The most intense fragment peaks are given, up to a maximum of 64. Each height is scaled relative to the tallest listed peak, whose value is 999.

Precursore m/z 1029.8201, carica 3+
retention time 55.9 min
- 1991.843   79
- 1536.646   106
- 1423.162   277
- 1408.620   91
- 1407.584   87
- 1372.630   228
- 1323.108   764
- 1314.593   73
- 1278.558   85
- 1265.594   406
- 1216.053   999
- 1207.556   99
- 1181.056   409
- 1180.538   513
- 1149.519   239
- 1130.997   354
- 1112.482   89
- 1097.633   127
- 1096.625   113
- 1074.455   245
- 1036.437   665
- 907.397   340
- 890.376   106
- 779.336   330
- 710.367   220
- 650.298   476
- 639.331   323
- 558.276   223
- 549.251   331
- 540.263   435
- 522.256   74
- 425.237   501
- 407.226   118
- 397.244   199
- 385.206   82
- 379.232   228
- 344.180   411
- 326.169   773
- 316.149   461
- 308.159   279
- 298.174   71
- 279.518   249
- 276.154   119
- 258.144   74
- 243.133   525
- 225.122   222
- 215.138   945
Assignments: 215.138 = a2, 225.122 = b2-H2O, 243.133 = b2, 258.144 = y2-H2O, 276.154 = y2, 316.149 = internal TVD, 326.169 = b3-H2O, 344.180 = b3, 385.206 = internal VDVA, 425.237 = b4-H2O, 540.263 = b5-H2O, 549.251 = y5, 558.276 = b5, 639.331 = b6-H2O, 650.298 = y6, 710.367 = b7-H2O, 779.336 = y7, 890.376 = y8-NH3, 907.397 = y8, 1036.437 = y9, 1074.455 = y18++, 1096.625 = b10, 1097.633 = b10 iso1, 1130.997 = y19++, 1149.519 = y10, 1180.538 = y20++, 1207.556 = y21-NH3++, 1216.053 = y21++, 1265.594 = y22++, 1278.558 = y11, 1314.593 = y23-NH3++, 1323.108 = y23++, 1372.630 = y24++, 1423.162 = y25++, 1536.646 = y13, 1991.843 = y17
Best match: ELTVDVAVIRPENDEEEIEQETGSEEK
ID confidence: 99%
Chemical formula: C128H207N33O55 | Calculated monoisotopic mass: 3086.4415 Da | Share of listed intensity explained: 87% | Bonds covered: 18 of 26 | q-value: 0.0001 | Protein: Single-stranded nucleic acid-binding protein (SBP1, P10080) | Organism: Saccharomyces cerevisiae | Order taken from the database: E1-L2, P11-D14, G23-E25, E26-K27

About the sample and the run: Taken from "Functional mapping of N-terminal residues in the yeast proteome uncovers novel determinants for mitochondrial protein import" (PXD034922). Sample origin: Saccharomyces cerevisiae. Sample details: strain: BY4741; material: cells; genotype: ARD1-protein A tagged; treatment: bait Ard1p (NatA); extract: IgG affinity purification of translating ribosomes (sel-TRAP). Digestion: trypsin. The spectra come from Q Exactive, and fragmentation was by HCD.